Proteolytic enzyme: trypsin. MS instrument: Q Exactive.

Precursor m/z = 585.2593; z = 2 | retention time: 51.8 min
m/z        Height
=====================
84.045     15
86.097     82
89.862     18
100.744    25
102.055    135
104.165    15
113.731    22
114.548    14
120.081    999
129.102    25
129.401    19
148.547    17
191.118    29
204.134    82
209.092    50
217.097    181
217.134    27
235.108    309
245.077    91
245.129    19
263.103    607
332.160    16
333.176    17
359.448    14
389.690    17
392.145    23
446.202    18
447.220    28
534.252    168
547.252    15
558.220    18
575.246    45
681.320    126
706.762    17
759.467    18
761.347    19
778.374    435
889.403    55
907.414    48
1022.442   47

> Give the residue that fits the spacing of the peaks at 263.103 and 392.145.
Gap of 129.042 observed, consistent with residue mass 129.043 for glutamate (E).

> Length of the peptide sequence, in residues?
Number of residues: 10.

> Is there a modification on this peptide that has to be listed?
No.

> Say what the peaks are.
204.134 is y2 +GK | 333.176 is y3 +E | 447.220 is y4 +N | 534.252 is y5 +S | 681.320 is y6 +F | 778.374 is y7 +P | 389.690 is y7++ | 907.414 is y8 +E | 1022.442 is y9 +D | 263.103 is b2 +FD | 392.145 is b3 +E | 129.102 is y1-H2O | 332.160 is y6-H2O++ | 761.347 is y7-NH3 | 889.403 is y8-H2O | 235.108 is a2 | 217.134 is internal PF-CO | 245.077 is internal DE | 245.129 is internal PF | 446.202 is internal PFSN | 575.246 is internal PFSNE | 84.045 is immonium E-H2O | 102.055 is immonium E | 120.081 is immonium F

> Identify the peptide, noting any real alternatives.
FDEPFSNEGK (prob. 99%)

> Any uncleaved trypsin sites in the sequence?
It has none.

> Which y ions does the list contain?
y2, y3, y4, y5, y6, y7, y8 and y9.